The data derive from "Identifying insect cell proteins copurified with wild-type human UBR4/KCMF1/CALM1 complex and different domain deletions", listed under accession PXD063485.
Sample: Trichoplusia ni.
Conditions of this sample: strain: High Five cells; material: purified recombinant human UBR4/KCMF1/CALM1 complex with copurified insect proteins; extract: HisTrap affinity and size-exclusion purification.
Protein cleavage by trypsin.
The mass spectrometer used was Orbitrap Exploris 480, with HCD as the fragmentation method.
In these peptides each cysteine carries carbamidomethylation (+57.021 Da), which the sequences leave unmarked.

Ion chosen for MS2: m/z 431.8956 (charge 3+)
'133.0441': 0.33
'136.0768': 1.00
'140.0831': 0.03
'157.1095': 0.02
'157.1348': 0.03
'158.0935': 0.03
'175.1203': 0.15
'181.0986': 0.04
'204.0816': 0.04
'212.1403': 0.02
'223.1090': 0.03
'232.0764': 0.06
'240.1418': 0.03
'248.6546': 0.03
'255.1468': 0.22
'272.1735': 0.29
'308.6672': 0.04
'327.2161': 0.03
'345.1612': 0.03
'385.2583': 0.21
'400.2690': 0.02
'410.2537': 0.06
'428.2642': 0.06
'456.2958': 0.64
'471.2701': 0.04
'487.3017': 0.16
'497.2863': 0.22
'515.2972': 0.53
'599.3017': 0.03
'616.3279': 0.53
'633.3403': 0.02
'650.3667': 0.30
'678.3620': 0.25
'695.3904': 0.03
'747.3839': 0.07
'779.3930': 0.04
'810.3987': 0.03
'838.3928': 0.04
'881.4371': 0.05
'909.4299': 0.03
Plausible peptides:
1. RLGTSYCALPR	near certain
Mods: only the fixed ones
Elemental formula: C55H92N18O16S
Mass error: -0.7 ppm
Intensity explained: 94%
Cleavages seen: 8 of 10
Order not fixed by the main ion series: R1-G3
Identified fragments: Imm-Y 136.0768; y4 456.2958; b5 515.2972; y5 616.3279; Imm-C(cam) 133.0441; a6 650.3667; y2 272.1735; b6 678.3620; y2-17 255.1468; b5-18 497.2863; y3 385.2583; a5 487.3017; y1 175.1203; b4 428.2642; b4-18 410.2537; internal CA 232.0764; a8 881.4371; y6 779.3930; y5(2+) 308.6672; internal CA-28 204.0816; b7 838.3928; y5-17 599.3017; b8 909.4299; internal CAL 345.1612; a7 810.3987; y1-17 158.0935; b3 327.2161; y1-18 157.1095; a4 400.2690